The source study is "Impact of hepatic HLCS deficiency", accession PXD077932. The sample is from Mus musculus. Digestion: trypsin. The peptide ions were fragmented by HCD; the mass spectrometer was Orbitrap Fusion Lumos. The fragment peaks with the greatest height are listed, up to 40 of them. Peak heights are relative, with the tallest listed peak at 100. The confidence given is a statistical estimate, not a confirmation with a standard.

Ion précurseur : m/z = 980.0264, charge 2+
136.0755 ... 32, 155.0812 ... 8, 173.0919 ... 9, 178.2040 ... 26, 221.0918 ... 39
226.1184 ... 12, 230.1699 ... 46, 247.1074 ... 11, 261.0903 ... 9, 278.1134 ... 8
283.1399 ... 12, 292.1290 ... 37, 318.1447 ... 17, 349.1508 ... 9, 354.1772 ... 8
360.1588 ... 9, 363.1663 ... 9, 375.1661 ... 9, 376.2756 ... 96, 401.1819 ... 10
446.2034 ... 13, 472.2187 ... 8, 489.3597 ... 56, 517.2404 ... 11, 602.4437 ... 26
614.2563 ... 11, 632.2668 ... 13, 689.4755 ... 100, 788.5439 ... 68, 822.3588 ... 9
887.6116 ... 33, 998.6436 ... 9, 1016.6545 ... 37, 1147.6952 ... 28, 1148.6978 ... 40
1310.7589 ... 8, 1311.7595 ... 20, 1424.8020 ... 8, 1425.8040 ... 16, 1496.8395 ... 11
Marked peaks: 689.4755 is y4, 376.2756 is y1, 788.5439 is y5, 489.3597 is y2, 230.1699 is cleaved tag, 1148.6978 is y8 isotope, 221.0918 is b2, 292.1290 is b3, 1016.6545 is y7, 887.6116 is y6, 136.0755 is immonium Y, 1147.6952 is y8, 602.4437 is y3, 632.2668 is b7-17, 446.2034 is b5-18, 517.2404 is b6-18, 363.1663 is b4, 173.0919 is internal-AT, 349.1508 is internal-ANY, 998.6436 is y7-18, 360.1588 is internal-MEV, 261.0903 is internal-ME, 155.0812 is internal-AT-18, 1424.8020 is y10, 1310.7589 is y9, 278.1134 is internal-NY
Ranked matches:
1. YGAATANYMEVVSLLK(+229.16), 0.99
Mods: a TMT 6/10/11-plex tag on K16; Bond coverage: 13 of 15; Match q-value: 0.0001; From protein: Glycerol-3-phosphate dehydrogenase, mitochondrial (Gpd2, Q64521); Position in protein: 239-254; Observed mass: 1958.038 Da